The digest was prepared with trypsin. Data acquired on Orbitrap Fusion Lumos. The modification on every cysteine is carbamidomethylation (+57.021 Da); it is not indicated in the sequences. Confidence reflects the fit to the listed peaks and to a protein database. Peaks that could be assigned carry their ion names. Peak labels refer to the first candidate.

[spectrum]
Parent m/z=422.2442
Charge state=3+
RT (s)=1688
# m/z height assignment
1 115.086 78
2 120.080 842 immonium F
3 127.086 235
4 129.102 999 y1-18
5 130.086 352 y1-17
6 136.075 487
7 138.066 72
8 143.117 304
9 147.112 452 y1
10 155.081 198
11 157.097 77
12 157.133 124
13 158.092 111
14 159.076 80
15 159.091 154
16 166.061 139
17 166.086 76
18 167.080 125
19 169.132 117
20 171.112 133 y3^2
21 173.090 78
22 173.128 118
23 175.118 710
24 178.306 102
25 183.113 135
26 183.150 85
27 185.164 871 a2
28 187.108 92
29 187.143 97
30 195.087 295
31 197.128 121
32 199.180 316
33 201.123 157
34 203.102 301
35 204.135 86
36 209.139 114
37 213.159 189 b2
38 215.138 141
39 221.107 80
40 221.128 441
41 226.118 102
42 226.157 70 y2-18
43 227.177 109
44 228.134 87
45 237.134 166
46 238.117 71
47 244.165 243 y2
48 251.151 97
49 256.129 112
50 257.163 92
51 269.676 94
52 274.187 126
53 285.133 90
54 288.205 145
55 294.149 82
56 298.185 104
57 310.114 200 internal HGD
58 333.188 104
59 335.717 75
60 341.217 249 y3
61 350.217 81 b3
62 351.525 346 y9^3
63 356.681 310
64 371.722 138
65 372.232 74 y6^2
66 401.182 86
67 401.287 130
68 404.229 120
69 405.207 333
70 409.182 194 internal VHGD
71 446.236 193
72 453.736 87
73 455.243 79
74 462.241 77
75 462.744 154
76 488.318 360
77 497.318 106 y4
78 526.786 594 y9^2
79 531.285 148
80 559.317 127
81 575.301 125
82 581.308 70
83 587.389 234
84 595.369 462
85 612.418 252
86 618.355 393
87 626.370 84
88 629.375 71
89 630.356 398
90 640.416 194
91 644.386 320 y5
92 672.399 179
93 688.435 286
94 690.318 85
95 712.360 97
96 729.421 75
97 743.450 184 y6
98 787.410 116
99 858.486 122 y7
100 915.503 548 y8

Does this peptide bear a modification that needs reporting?
No, none to report.

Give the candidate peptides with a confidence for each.
LVHGDVFRPPK
Confidence in the match: near certain
Could also be: none in contention